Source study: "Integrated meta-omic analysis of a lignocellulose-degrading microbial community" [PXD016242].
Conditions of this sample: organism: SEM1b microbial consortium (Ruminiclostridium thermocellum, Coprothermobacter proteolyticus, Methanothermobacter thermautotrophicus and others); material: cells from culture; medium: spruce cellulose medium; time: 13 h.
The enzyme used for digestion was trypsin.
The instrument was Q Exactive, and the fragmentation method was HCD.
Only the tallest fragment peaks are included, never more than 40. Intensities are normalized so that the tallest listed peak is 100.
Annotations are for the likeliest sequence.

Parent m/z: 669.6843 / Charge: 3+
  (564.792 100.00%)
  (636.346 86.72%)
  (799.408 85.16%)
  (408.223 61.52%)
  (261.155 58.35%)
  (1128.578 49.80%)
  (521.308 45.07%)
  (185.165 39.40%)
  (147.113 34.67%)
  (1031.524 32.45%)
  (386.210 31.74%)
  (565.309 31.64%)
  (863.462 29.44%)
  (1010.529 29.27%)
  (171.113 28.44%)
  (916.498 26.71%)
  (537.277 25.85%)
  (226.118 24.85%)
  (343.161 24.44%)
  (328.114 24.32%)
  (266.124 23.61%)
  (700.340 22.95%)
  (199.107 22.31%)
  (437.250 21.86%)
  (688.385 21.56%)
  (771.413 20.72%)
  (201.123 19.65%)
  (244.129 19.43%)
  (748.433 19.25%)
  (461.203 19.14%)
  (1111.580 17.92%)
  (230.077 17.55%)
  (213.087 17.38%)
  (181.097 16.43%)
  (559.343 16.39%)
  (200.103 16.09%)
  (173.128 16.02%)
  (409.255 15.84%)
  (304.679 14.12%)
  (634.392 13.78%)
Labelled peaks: 147.113 y(1) +K, 261.155 y(2) +N, 408.223 y(3) +F, 521.308 y(4) +L, 634.392 y(5) +L, 748.433 y(6) +N, 863.462 y(7) +D, 1010.529 y(8) +F, 1111.580 y(9) +T, 437.250 b(4), 565.309 b(5) +Q, 636.346 b(6) +A, 799.408 b(7) +Y, 244.129 y(2)-NH3, 409.255 a(4), 771.413 a(7), 171.113 int. PT-CO, 173.128 int. SL-CO, 181.097 int. PT-H2O, 199.107 int. PT, 200.103 int. QA, 201.123 int. SL, 230.077 int. DN, 266.124 int. HQ, 343.161 int. DNL, 461.203 int. PTFD
Matches:
1. VSLHQAYPTFDNLLFNK	secure, 99%
Modifications: none
Calculated monoisotopic mass: 2006.0262 Da
Share of listed intensity explained: 64%
Cleavages seen: 13 of 16
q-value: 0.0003
Neutral mass: 2006.031 Da
Order not shown by the fragments: V1-H4